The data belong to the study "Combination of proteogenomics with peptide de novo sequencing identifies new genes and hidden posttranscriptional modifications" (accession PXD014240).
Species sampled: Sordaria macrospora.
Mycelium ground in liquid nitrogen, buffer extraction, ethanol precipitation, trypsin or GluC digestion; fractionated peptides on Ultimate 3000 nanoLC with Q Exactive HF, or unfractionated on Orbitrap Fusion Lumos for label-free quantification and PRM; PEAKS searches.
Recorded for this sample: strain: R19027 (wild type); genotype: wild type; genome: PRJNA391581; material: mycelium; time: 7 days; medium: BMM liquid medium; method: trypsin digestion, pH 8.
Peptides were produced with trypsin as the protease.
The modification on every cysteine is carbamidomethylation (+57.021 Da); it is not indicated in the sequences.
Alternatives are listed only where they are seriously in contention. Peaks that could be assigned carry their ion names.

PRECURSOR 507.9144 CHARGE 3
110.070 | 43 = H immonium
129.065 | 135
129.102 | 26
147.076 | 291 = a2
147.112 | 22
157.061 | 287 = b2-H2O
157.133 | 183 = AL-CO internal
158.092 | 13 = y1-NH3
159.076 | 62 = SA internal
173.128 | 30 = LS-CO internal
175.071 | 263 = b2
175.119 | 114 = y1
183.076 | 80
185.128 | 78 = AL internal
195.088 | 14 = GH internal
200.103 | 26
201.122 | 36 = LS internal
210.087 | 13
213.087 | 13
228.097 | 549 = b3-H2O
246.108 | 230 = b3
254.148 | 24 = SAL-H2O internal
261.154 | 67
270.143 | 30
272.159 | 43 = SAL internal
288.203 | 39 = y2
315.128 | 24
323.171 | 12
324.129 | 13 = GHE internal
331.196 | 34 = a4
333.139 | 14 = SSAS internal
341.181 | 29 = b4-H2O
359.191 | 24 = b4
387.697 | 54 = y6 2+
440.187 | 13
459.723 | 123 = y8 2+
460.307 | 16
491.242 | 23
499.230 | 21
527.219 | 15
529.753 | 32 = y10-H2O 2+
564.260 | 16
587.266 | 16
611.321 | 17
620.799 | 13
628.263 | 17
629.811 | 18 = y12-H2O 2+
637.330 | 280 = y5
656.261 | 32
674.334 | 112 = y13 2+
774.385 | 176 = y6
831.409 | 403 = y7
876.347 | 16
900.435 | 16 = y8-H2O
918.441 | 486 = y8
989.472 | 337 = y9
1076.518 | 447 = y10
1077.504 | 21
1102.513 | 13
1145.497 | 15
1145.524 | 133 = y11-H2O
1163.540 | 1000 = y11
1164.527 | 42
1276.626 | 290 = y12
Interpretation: SSALSSASGHEGYIR (0.99)
Theoretical neutral mass: 1520.7219 Da | Explained intensity: 89% | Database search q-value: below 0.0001 | From protein: non-reducing end alpha-L-arabinofuranosidase (SMACR_08931, A0A8S8ZM34) | Protein positions: 350-364 | Measured neutral mass: 1520.721 Da